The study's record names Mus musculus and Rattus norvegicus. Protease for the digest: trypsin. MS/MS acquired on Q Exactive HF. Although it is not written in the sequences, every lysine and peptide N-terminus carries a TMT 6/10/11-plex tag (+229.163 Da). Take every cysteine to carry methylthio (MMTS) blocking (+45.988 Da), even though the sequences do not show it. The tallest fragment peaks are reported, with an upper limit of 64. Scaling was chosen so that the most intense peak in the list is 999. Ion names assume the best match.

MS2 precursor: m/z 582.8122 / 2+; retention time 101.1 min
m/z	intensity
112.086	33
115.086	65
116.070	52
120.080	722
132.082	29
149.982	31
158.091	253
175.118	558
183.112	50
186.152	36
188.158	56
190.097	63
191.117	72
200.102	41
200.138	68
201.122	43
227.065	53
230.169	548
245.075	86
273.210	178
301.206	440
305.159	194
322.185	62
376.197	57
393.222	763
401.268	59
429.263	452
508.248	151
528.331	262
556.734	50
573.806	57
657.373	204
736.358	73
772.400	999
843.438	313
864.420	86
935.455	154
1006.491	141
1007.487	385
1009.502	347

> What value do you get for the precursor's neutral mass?
1163.610 Da, which is the difference m/z − 1.00728 multiplied by 2.

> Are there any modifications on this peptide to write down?
No modifications to list.

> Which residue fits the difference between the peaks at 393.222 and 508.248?
It works out to 115.026, which fits aspartate (D) (residue mass 115.027).

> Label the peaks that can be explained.
imm(R-NH3): 112.086
imm(F): 120.080
y1-NH3: 158.091
y1: 175.118
internal-ED-H2O: 227.065
intact tag: 230.169
internal-ED: 245.075
a1: 273.210
b1: 301.206
y2-NH3: 305.159
y2: 322.185
y3-NH3: 376.197
y3: 393.222
a2: 401.268
b2: 429.263
y4: 508.248
b3: 528.331
parent-H2O²⁺: 573.806
b4: 657.373
y6: 736.358
b5: 772.400
b6: 843.438
y7: 864.420

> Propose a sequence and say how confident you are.
1. AQVEDAFR, very high

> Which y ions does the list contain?
y1, y2, y3, y4, y6 and y7.

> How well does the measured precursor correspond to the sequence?
The calculated value is m/z 582.8142, and the resulting error is -3.4 ppm.

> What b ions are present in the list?
b1, b2, b3, b4, b5 and b6.

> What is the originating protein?
Fatty acid synthase (Fasn, P19096, Mus musculus), residues 1827 to 1834; number of other genes with the same peptide: 1.